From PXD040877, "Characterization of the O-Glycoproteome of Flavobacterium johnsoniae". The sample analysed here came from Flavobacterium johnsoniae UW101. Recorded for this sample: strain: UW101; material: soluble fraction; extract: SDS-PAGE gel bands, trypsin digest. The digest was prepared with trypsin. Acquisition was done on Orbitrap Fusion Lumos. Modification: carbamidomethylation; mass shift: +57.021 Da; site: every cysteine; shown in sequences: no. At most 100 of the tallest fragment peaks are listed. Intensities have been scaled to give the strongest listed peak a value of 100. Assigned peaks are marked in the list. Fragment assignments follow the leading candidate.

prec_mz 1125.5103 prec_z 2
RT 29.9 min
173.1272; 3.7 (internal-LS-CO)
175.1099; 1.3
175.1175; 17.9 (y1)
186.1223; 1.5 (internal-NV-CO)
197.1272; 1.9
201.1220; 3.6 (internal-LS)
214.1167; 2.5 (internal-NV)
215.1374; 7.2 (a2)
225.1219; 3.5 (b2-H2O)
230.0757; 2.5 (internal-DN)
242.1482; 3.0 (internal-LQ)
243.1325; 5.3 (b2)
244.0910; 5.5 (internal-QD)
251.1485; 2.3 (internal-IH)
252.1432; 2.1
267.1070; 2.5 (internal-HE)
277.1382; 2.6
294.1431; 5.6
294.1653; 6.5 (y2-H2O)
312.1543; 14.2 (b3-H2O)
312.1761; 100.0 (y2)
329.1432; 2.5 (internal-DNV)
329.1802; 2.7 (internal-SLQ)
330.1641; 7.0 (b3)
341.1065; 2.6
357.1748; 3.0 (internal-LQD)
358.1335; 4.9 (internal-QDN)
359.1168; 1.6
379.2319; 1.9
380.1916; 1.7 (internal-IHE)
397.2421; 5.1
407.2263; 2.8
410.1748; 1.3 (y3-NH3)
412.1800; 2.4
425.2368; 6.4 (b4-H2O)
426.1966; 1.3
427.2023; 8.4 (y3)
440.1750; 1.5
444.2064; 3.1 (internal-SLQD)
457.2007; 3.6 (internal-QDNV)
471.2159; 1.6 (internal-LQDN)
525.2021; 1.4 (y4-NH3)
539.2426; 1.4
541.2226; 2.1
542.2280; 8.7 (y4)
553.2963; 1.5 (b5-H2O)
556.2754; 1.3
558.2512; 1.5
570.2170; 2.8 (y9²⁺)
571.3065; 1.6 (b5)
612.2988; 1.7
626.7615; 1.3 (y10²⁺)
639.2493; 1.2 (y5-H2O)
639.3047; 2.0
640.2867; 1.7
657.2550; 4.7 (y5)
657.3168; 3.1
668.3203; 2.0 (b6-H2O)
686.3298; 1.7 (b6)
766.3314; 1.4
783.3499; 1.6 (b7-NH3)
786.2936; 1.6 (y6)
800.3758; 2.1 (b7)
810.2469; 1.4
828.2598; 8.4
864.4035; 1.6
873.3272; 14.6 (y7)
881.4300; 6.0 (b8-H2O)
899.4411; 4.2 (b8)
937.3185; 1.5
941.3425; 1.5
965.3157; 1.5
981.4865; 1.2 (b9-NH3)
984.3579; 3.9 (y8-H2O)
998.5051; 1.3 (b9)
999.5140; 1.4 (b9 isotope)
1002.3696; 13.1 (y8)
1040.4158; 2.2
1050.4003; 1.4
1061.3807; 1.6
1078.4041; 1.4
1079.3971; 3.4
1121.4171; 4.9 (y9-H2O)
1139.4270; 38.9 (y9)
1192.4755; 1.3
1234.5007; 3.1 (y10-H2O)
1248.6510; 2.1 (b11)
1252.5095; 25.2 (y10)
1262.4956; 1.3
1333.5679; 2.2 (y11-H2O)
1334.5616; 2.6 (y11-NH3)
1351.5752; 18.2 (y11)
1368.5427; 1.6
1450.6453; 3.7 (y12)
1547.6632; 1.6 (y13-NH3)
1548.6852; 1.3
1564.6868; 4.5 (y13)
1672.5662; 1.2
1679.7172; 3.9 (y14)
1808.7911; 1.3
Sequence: ELSLQDNVVIHESEDDDHR (secure)
Error: -6.0 ppm
Backbone bonds with an ion: 16 of 18
Observed mass: 2249.006 Da